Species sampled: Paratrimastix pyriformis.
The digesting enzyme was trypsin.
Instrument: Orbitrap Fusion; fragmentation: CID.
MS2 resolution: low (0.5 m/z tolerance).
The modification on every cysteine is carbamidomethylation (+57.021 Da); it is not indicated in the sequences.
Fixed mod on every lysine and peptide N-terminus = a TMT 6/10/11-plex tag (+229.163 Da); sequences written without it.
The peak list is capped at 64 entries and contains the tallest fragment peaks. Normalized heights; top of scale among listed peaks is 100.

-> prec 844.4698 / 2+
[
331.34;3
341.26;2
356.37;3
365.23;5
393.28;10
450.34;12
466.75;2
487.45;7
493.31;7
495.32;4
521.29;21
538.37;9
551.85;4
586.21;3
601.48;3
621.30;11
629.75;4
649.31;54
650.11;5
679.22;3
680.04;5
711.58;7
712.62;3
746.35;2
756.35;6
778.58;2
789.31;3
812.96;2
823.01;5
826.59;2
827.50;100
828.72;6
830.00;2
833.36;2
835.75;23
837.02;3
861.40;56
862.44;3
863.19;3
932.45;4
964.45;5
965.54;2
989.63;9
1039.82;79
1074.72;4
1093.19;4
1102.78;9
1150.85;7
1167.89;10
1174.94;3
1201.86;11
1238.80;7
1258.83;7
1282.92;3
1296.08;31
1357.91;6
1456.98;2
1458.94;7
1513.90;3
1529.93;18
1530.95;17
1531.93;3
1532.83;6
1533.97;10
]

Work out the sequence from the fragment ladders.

Precursor (2+) at m/z 844.4698: neutral mass 1686.925 Da.

Take water plus a proton (19.018) as the start and read the y series from the C-terminus:
y(n) 331.34: +312.32 = possibly R + R
y(n) 487.45: +156.11 = a gap that may be R, or G + V (this step gives no order)
y(n) 827.50: +340.05 = a gap that this step does not resolve
y(n) 1039.82: +212.32 = a gap that may be D + P, or L/I + V (this step gives no order)
y(n) 1167.89: +128.07 = Q
y(n) 1238.80: +70.91 = A
y(n) 1296.08: +57.28 = G
Step from the last y ion to MH+: 391.85 = Y with the terminal +229.16

Take a proton (1.007) as the start and read the b series from the N-terminus:
b1 393.28: +392.27 = Y with the terminal +229.16
b2 450.34: +57.06 = G
b3 521.29: +70.95 = A
b4 649.31: +128.02 = Q
b5 746.35: +97.04 = P
b6 861.40: +115.05 = D
b7 932.45: +71.05 = A
b8 989.63: +57.18 = G
b9 1102.78: +113.15 = L/I
b10 1201.86: +99.08 = V
b11 1258.83: +56.97 = G
b12 1357.91: +99.08 = V
b13 1456.98: +99.07 = V
b14 1513.90: +56.92 = G
The last b ion falls 156.02 short of MH+ minus water, which corresponds to R

Peptide: YGAQPDAGLVGVVGR | calculated mass: 1686.926 Da. Note that the steps do not separate L from I.

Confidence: secure, 99%
Annotation: 331.34 is y(3)+ +VGR, 487.45 is y(5)+ +GV, 827.50 is y(9)+, 1039.82 is y(11)+ +PD, 1167.89 is y(12)+ +Q, 1238.80 is y(13)+ +A, 1296.08 is y(14)+ +G, 393.28 is b(1)+ +Y, 450.34 is b(2)+ +G, 521.29 is b(3)+ +A, 649.31 is b(4)+ +Q, 746.35 is b(5)+ +P, 861.40 is b(6)+ +D, 932.45 is b(7)+ +A, 989.63 is b(8)+ +G, 1102.78 is b(9)+ +L, 1201.86 is b(10)+ +V, 1258.83 is b(11)+ +G, 1357.91 is b(12)+ +V, 1456.98 is b(13)+ +V, 1513.90 is b(14)+ +G, 1150.85 is y(12)-NH3+, 365.23 is a(1)+, 493.31 is a(3)+, 621.30 is a(4)+, 1074.72 is a(9)+, 835.75 is p-H2O++, 862.44 is b(6)+ iso1